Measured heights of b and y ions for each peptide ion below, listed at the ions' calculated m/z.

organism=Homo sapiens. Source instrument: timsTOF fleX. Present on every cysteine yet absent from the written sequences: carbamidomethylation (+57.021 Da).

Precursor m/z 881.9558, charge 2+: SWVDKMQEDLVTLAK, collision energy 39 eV
274.119 : 512 b2
331.234 : 212 y3
373.187 : 924 b3
432.282 : 387 y4
488.214 : 999 b4
531.350 : 549 y5
616.309 : 624 b5
644.434 : 787 y6
747.349 : 575 b6
759.461 : 749 y7
875.408 : 849 b7
1004.451 : 587 b8
1016.562 : 762 y9
1119.478 : 624 b9
1147.603 : 637 y10

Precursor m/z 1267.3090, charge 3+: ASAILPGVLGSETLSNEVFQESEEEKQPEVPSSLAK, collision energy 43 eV
343.198 : 695 b4
456.282 : 304 b5
602.351 : 133 y6
822.508 : 428 b9
1095.604 : 885 b12
1246.095 : 999 y22(2+)
1302.637 : 761 y23(2+)
1546.251 : 143 y28(2+)

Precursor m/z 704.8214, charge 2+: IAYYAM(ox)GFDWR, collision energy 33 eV
348.192 : 81 b3
361.198 : 607 y2
511.255 : 799 b4
680.315 : 562 y5
827.350 : 437 y6
898.388 : 548 y7
1061.451 : 999 y8

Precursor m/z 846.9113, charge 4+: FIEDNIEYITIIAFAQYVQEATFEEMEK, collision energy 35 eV
261.160 : 143 b2
276.155 : 126 y2
390.202 : 558 b3
407.196 : 177 y3
457.202 : 253 y7(2+)
492.721 : 306 y8(2+)
505.229 : 244 b4
536.238 : 696 y4
557.242 : 67 y9(2+)
619.272 : 188 b5
621.271 : 449 y10(2+)
665.281 : 586 y5
670.806 : 267 y11(2+)
732.356 : 219 b6
752.337 : 244 y12(2+)
812.349 : 674 y6
816.367 : 247 y13(2+)
851.885 : 224 y14(2+)
861.399 : 371 b7
913.397 : 999 y7
925.419 : 685 y15(2+)
960.938 : 660 y16(2+)
984.434 : 679 y8
1017.480 : 558 y17(2+)
1024.462 : 359 b8
1074.022 : 34 y18(2+)
1113.477 : 469 y9
1124.546 : 208 y19(2+)
1137.546 : 469 b9
1181.088 : 191 y20(2+)
1238.594 : 348 b10
1241.535 : 340 y10
1262.619 : 79 y21(2+)
1340.604 : 79 y11
1351.678 : 132 b11
1383.683 : 152 y23(2+)
1464.762 : 104 b12
1503.667 : 135 y12
1535.799 : 180 b13
1631.726 : 65 y13

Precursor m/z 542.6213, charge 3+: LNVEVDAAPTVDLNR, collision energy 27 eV
228.134 : 63 b2
327.203 : 32 b3
359.198 : 16 y6(2+)
402.246 : 127 y3
407.725 : 397 y7(2+)
443.243 : 28 y8(2+)
456.245 : 70 b4
517.273 : 266 y4
536.275 : 43 y10(2+)
555.314 : 74 b5
585.809 : 36 y11(2+)
616.341 : 83 y5
670.341 : 91 b6
699.865 : 44 y13(2+)
717.389 : 565 y6
741.378 : 111 b7
756.886 : 48 y14(2+)
812.415 : 31 b8
814.442 : 999 y7
885.479 : 60 y8
909.468 : 22 b9
956.516 : 69 y9
1010.515 : 20 b10
1071.543 : 21 y10
1170.611 : 36 y11
1299.654 : 16 y12

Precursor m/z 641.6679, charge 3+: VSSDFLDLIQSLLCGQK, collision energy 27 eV
332.193 : 285 y3
359.699 : 985 y6(2+)
389.167 : 428 b4
403.215 : 829 y7(2+)
467.245 : 380 y8(2+)
492.223 : 394 y4
523.787 : 931 y9(2+)
536.235 : 150 b5
605.308 : 469 y5
637.842 : 775 y11(2+)
649.319 : 523 b6
718.392 : 652 y6
764.346 : 829 b7
767.919 : 693 y13(2+)
805.424 : 999 y7
868.948 : 462 y15(2+)
877.430 : 374 b8
912.464 : 367 y16(2+)
933.482 : 761 y8
990.514 : 353 b9
1046.566 : 238 y9
1118.573 : 95 b10
1205.605 : 170 b11
1318.689 : 184 b12

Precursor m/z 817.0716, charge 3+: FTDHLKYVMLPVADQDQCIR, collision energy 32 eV
448.234 : 298 y3
502.764 : 658 b8(2+)
601.285 : 999 y10(2+)
624.826 : 639 b10(2+)
657.827 : 354 y11(2+)
673.352 : 825 b11(2+)
691.319 : 242 y5
722.886 : 341 b12(2+)
723.347 : 279 y12(2+)
742.388 : 608 b6
758.405 : 285 b13(2+)
819.378 : 583 y6
879.948 : 509 b15(2+)
934.405 : 403 y7
937.461 : 372 b16(2+)
1004.520 : 310 b8
1005.442 : 143 y8
1104.510 : 223 y9
1135.560 : 341 b9
1201.563 : 254 y10
1248.645 : 192 b10

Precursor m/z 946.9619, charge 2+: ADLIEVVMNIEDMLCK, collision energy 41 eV
300.155 : 741 b3
413.239 : 999 b4
542.282 : 359 b5
551.268 : 696 y4
641.350 : 707 b6
740.419 : 797 b7
1022.465 : 528 y8
1098.586 : 584 b10
1153.505 : 786 y9
1252.573 : 932 y10
1351.642 : 864 y11
1480.684 : 123 y12

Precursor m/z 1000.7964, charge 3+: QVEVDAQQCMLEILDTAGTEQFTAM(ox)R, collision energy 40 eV
322.154 : 394 y2
393.191 : 758 y3
456.245 : 525 b4
494.239 : 656 y4
564.261 : 576 y10(2+)
571.272 : 175 b5
614.785 : 459 y11(2+)
641.308 : 372 y5
642.309 : 547 b6
728.840 : 401 y13(2+)
769.366 : 999 y6
770.368 : 182 b7
785.383 : 590 y14(2+)
898.409 : 459 y7
898.427 : 314 b8
999.456 : 80 y8
1051.981 : 802 y18(2+)
1056.478 : 386 y9
1058.457 : 693 b9
1116.011 : 656 y19(2+)
1127.515 : 284 y10
1180.040 : 532 y20(2+)
1215.559 : 350 y21(2+)
1228.563 : 868 y11
1343.590 : 306 y12
1431.624 : 707 b12
1456.674 : 153 y13

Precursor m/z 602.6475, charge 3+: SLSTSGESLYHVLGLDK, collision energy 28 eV
262.140 : 341 y2
273.168 : 383 y5(2+)
288.155 : 622 b3
391.232 : 544 y7(2+)
432.245 : 257 y4
545.329 : 323 y5
644.398 : 413 y6
665.854 : 867 y12(2+)
709.370 : 502 y13(2+)
759.894 : 682 y14(2+)
781.457 : 449 y7
803.410 : 999 y15(2+)
944.520 : 425 y8
1057.604 : 203 y9
1330.700 : 174 y12

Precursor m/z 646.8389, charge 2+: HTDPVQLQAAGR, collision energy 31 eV
239.114 : 389 b2
303.178 : 380 y3
354.141 : 516 b3
374.215 : 602 y4
502.273 : 975 y5
550.262 : 642 b5
615.357 : 745 y6
678.321 : 999 b6
743.416 : 793 y7
791.405 : 476 b7
842.484 : 729 y8
939.537 : 500 y9
1054.564 : 729 y10
1061.537 : 380 b10
1155.612 : 563 y11